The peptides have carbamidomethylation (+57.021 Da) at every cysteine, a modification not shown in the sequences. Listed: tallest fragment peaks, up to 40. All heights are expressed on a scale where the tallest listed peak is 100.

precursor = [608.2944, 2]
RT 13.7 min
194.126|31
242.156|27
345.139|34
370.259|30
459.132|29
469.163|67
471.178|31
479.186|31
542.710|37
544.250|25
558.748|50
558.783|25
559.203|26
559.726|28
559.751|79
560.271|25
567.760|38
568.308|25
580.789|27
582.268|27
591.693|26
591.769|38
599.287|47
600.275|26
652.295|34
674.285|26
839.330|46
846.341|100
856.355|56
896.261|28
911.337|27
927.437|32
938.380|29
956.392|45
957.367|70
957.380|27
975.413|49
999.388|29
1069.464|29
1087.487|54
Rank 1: KLQEY(ph)NVGGK
Confidence in the match: 0.90
Mods: phosphorylation on Y5
Theoretical neutral mass: 1214.5697 Da
Share of listed intensity explained: 33%
Protein match: Large proline-rich protein BAG6 (BAG6, P46379)
Position in protein: 71-80
Species: Homo sapiens
Precursor neutral mass: 1214.574 Da
Order not fixed by the main ion series: L2-Q3, E4-N6, V7-G9
What each peak is: {"y7": 846.341, "y9": 1087.487, "y9^2": 544.250, "b6": 856.355, "b9": 1069.464, "y8-H2O": 956.392, "y8-NH3": 957.367, "y8-NH3^2": 479.186, "b6-NH3": 839.330, "precursor-H2O^2": 599.287}

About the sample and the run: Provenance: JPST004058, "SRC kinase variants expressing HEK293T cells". The sample is from Homo sapiens. Sample conditions: strain: HEK293T; material: cell lysate; extract: TiO2 phosphopeptide enrichment. The digesting enzyme was trypsin.